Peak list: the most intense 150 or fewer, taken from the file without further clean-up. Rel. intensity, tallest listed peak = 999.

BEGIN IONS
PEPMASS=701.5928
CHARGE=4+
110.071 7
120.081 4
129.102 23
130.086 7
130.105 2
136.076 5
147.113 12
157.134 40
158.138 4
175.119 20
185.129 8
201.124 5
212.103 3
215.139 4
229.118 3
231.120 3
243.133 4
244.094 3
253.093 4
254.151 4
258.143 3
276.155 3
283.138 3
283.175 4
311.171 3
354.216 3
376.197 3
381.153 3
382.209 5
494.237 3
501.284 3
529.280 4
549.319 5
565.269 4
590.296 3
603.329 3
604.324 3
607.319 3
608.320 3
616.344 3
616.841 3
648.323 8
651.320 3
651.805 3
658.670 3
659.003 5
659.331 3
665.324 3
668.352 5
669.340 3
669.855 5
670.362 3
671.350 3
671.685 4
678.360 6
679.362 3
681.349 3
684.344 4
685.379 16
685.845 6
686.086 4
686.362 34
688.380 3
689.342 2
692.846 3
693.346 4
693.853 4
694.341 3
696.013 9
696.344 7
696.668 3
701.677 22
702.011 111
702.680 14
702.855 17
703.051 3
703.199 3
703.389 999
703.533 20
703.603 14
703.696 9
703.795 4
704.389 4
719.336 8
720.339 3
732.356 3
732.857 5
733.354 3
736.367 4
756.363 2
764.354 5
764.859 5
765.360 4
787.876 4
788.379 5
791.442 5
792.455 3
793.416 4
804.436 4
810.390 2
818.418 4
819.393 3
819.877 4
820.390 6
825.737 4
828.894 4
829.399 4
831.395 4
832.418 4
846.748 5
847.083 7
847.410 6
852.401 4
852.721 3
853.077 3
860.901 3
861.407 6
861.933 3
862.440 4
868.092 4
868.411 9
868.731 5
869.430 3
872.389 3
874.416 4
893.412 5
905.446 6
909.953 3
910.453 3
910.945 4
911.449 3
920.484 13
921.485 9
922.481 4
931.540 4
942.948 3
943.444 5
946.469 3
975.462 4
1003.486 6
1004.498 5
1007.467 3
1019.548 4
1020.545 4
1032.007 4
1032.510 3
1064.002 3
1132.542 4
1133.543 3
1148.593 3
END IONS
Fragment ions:
* 147.113 = y(1) +K
* 276.155 = y(2) +E
* 665.324 = y(5) +EM(+15.99)L
* 793.416 = y(6) +K
* 764.354 = y(12)++
* 185.129 = b(2) +AI
* 565.269 = b(5) +QDH
* 283.138 = b(5)++
* 678.360 = b(6) +L
* 791.442 = b(7) +L
* 920.484 = b(8) +E
* 1019.548 = b(9) +V
* 1148.593 = b(10) +E
* 129.102 = y(1)-H2O
* 130.086 = y(1)-NH3
* 258.143 = y(2)-H2O
* 905.446 = y(7)-NH3
* 1133.543 = y(9)-CH4SO
* 732.356 = y(12)-CH4SO++
* 819.393 = y(13)-H2O++
* 819.877 = y(13)-NH3++
* 501.284 = b(9)-H2O++
* 157.134 = a(2)
* 110.071 = imm. H
* 130.105 = y(1)-H2O isotope
* 158.138 = a(2) isotope
* 679.362 = b(6) isotope
* 732.857 = y(12)-CH4SO++ isotope
* 733.354 = y(12)-CH4SO++ 2nd isotope
* 764.859 = y(12)++ isotope
* 765.360 = y(12)++ 2nd isotope
* 921.485 = b(8) isotope
* 922.481 = b(8) 2nd isotope
* 1020.545 = b(9) isotope
Ranking:
- AIQDHLLEVEQSKDQM(+15.99)EKEM(+15.99)LEK (possible)
Neutral mass: 2802.342 Da

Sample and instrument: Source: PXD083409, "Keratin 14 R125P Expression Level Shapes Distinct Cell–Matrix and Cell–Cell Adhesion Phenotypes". The biological source of the sample is Homo sapiens. Sample details: material: integrin adhesion complexes from keratinocytes; time: 72 h culture; extract: DTBP-crosslinked integrin adhesion complex isolation, in-gel trypsin digestion. Proteins were subjected to digestion with trypsin. The instrument was Q Exactive HF.